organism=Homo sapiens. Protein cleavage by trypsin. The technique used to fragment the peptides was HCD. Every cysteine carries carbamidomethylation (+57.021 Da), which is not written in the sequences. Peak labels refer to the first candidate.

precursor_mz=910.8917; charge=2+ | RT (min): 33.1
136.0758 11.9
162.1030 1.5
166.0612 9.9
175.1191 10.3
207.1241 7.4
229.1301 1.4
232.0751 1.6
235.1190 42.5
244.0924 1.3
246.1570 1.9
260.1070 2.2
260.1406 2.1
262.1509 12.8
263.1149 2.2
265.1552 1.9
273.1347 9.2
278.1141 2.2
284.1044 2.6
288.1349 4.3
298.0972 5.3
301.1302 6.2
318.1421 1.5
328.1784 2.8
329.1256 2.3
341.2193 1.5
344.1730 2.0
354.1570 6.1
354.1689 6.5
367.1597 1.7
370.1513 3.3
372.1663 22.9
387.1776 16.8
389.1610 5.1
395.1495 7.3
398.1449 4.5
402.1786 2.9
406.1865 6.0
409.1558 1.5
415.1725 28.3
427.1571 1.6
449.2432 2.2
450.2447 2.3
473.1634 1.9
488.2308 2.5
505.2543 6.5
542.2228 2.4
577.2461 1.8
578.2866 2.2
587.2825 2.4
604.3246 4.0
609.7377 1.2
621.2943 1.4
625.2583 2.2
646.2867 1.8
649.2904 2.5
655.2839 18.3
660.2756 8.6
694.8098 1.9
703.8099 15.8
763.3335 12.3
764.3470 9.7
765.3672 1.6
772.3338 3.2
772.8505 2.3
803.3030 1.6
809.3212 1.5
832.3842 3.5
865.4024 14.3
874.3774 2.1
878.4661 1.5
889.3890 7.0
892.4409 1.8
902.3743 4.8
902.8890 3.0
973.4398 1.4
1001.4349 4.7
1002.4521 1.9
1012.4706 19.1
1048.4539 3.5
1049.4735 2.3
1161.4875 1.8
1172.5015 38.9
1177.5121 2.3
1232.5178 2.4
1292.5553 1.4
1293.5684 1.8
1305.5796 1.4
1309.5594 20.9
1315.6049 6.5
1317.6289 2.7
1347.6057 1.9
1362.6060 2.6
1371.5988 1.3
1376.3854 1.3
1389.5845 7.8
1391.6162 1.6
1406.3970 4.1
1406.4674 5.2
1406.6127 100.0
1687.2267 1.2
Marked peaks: imm. Y at 136.0758, y(1) at 175.1191, int HP-28 at 207.1241, y(2)-17 at 229.1301, int CA at 232.0751, int HP at 235.1190, y(2) at 246.1570, int CV at 260.1070, int YH-28 at 273.1347, b(2) at 278.1141, int HC at 298.0972, int YH at 301.1302, a(3) at 387.1776, y(3)-17 at 389.1610, int PHC at 395.1495, y(3) at 406.1865, int CFT at 409.1558, b(3) at 415.1725, y(4)-17 at 488.2308, y(4) at 505.2543, y(5) at 604.3246, b(5) at 649.2904, y(10)^2 at 655.2839, y(11)-18^2 at 694.8098, y(11)^2 at 703.8099, y(12)-18^2 at 763.3335, y(6) at 764.3470, y(12)^2 at 772.3338, b(6) at 809.3212, y(7) at 865.4024, prec-17^2 at 902.3743, y(8) at 1012.4706, y(9) at 1172.5015, y(10) at 1309.5594, y(11)-17 at 1389.5845, y(11) at 1406.6127
Best candidate: [Carbamyl]-AYHPHCFTCVVCAR (near certain)
Mods: carbamylation on the N-terminus
Elemental formula: C77H113N25O21S3
Calculated monoisotopic mass: 1819.7705 Da
Backbone bonds with an ion: 12 of 13
Source protein: Zyxin (ZYX, Q15942)
Protein's organism: Homo sapiens